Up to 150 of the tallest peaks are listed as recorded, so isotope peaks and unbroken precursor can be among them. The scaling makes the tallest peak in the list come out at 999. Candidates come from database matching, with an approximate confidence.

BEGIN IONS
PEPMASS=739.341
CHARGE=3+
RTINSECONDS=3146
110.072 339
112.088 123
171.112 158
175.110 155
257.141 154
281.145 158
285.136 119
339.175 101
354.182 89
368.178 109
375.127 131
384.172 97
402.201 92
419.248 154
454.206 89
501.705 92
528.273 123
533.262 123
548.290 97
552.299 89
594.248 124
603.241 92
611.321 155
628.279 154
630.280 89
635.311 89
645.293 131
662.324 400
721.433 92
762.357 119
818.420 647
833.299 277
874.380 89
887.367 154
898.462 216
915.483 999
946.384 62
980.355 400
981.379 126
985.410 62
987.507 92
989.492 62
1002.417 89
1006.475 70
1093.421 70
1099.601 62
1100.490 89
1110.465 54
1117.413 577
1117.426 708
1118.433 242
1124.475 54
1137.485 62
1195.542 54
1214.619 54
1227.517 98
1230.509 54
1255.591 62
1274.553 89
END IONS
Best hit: HFSREDDDDLAPGVNEMIR (very high)
Mods: none | Monoisotopic mass: 2214.9964 Da | Matched intensity: 49% | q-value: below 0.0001 | Protein match: DNA-directed RNA polymerase subunit beta (rpoB, Q8NT26) | Position in protein: 840-858 | Residues whose order the peaks leave open: H1-F2, S3-R4, E5-D7, G13-V14, M17-R19
Peak assignments: 419.248 -> y3; 548.290 -> y4; 662.324 -> y5; 818.420 -> y7; 915.483 -> y8; 1099.601 -> y10; 1214.619 -> y11; 285.136 -> b2; 528.273 -> b4; 887.367 -> b7; 1002.417 -> b8; 501.705 -> b8++; 1117.413 -> b9; 1230.509 -> b10; 645.293 -> y5-NH3; 898.462 -> y8-NH3; 257.141 -> a2; 628.279 -> internal PGVNEM; 110.072 -> immonium H; 112.088 -> immonium R-NH3

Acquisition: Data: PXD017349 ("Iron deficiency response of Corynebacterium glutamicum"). Organism of origin: Corynebacterium glutamicum ATCC 13032. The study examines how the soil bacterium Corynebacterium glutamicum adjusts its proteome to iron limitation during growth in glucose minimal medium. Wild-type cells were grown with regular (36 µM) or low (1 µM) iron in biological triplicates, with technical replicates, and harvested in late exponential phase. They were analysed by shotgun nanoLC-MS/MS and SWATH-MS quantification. Experimental condition: strain: ATCC 13032; genotype: wild type; material: cells; medium: glucose minimal medium; time: late exponential phase; treatment: regular iron; dose: 36 µM iron. The peptides result from digestion with trypsin. MS/MS acquired on TripleTOF 6600.